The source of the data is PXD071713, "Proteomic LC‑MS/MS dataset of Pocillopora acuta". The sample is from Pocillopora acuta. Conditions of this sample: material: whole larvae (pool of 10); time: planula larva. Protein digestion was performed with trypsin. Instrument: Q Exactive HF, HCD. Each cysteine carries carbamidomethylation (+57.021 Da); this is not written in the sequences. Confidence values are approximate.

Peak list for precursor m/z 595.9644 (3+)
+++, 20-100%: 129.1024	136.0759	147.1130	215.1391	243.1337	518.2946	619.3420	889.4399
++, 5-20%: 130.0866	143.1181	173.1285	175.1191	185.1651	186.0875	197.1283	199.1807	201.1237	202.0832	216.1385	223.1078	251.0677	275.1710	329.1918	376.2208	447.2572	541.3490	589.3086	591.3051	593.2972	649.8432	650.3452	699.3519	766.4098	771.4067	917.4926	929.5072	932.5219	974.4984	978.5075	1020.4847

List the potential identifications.
1. ANVKPYTDMFTAATGAK (0.99)

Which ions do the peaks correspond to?
y1 (147.11), y3 (275.17), y4 (376.22), y5 (447.26), y6 (518.29), y7 (619.34), y8 (766.41), b2 (186.09), b8 (889.44), b9 (1020.48), y1-18 (129.10), y1-17 (130.09), y2-17 (201.12), imm(Y) (136.08)

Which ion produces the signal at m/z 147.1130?
What appears at m/z 147.1130 is y1, namely the last residue (K), charge 1+.